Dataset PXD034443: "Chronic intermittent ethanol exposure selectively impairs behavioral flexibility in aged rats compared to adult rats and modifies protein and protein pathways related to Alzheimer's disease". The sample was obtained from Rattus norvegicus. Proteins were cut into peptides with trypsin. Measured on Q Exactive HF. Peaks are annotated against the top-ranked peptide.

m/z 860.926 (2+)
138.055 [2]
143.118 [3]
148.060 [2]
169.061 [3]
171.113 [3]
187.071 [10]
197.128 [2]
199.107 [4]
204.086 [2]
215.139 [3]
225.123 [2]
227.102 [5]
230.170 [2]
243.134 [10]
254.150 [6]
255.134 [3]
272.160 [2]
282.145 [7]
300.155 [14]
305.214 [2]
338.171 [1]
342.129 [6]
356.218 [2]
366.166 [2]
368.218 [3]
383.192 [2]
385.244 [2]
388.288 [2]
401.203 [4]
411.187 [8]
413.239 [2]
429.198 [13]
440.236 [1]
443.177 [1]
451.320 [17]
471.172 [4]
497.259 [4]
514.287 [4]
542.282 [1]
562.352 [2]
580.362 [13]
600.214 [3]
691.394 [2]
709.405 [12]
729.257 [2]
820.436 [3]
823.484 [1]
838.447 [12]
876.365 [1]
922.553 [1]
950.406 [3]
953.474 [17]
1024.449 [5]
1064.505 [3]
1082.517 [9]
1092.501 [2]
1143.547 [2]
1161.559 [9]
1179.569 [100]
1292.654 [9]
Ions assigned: y1 (451.320); y2 (580.362); y3 (709.405); y4 (838.447); y5 (953.474); y6 (1082.517); y7 (1179.569); y8 (1292.654); b2 (187.071); b3 (300.155); b4 (429.198); b5 (542.282); y2-H2O (562.352); y3-H2O (691.394); y4-H2O (820.436); y6-H2O (1064.505); y7-H2O (1161.559); b2-H2O (169.061); b3-H2O (282.145); b4-H2O (411.187); a3 (272.160); a4 (401.203); a5 (514.287); internal-GL-CO (143.118); internal-GL (171.113); internal-PE-CO (199.107); internal-LE-CO (215.139); internal-LE-H2O (225.123); internal-PE (227.102); internal-LE (243.134); internal-PED (342.129); internal-LEL (356.218); internal-GLEL (413.239); internal-PEDE (471.172); internal-PEDEE (600.214); internal-PEDEEE (729.257); whole tag (305.214)
Peptide: EGLELPEDEEEK(tmtpro)
Estimated probability: 99%
Explained intensity: 86% | Bonds covered: 10 of 11 | Precursor neutral mass: 1719.837 Da | Order not fixed by the main ion series: E1-G2